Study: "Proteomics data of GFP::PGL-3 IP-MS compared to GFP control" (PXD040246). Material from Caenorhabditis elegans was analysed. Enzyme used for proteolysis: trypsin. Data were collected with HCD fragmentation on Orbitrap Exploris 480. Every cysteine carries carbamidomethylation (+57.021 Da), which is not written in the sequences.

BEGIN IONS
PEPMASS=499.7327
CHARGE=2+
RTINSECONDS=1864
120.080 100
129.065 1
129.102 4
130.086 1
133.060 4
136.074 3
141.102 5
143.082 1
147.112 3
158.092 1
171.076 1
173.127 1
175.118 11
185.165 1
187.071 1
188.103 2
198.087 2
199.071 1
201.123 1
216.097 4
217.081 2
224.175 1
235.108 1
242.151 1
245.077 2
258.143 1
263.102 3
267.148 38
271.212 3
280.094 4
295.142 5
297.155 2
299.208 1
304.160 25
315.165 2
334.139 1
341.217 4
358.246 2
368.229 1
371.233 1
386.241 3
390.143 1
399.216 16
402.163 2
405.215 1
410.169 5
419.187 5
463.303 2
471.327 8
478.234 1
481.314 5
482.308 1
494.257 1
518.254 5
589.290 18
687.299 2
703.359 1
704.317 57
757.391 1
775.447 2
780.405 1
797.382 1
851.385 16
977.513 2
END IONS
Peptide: FFDAVDER (0.99)
Mods: none
Elemental formula: C45H63N11O15
Precursor mass error: +0.3 ppm
Matched intensity: 72%
Bonds covered: 7 of 7
Source protein: Protein npp-24 (npp-24, Q09372)
Residues: 487-494
Order not shown by the fragments: none
Peak identities:
175.118 y1
304.160 y2
419.187 y3
518.254 y4
589.290 y5
704.317 y6
851.385 y7
295.142 b2
410.169 b3
158.092 y1-17
402.163 y3-17
267.148 a2
187.071 int DA
217.081 int DE-28
235.108 int FD-28
245.077 int DE
263.102 int FD
334.139 int FDA
120.080 immonium F